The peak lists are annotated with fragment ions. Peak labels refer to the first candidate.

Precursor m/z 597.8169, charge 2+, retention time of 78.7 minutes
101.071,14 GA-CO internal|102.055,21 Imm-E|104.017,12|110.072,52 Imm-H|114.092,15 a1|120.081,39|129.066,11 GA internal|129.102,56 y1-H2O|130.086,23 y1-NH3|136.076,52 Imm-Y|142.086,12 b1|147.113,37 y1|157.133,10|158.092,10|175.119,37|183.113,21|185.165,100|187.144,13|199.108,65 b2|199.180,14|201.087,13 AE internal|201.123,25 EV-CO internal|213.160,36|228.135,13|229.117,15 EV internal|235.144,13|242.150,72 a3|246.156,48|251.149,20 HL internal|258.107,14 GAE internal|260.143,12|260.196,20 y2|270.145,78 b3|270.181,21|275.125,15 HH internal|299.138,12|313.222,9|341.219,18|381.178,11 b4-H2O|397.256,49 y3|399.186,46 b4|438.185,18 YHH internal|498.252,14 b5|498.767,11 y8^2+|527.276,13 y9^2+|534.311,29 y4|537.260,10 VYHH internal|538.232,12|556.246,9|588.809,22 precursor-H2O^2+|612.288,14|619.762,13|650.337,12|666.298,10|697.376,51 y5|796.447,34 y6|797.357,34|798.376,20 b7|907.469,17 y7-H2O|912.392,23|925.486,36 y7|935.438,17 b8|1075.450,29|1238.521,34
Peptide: [+27.9949]-IGAEVYHHLK
Confidence in the match: 90%
Competing matches: none close
Mods: formylation on the N-terminus
Elemental formula: C55H83N15O15
Calculated mass: 1193.6193 Da
Intensity explained: 62%
Backbone bonds with an ion: 9 of 9
Source protein: Beta-enolase (Eno3, P21550)
Location: 184-193

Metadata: The biological source of the sample is Mus musculus. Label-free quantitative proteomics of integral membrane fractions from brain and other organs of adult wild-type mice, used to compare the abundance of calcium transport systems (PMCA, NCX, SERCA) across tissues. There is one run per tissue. Recorded for this sample: genotype: wild type; material: skeletal muscle; extract: integral membrane fraction (carbonate-extracted); time: adult. The proteins underwent trypsin digestion.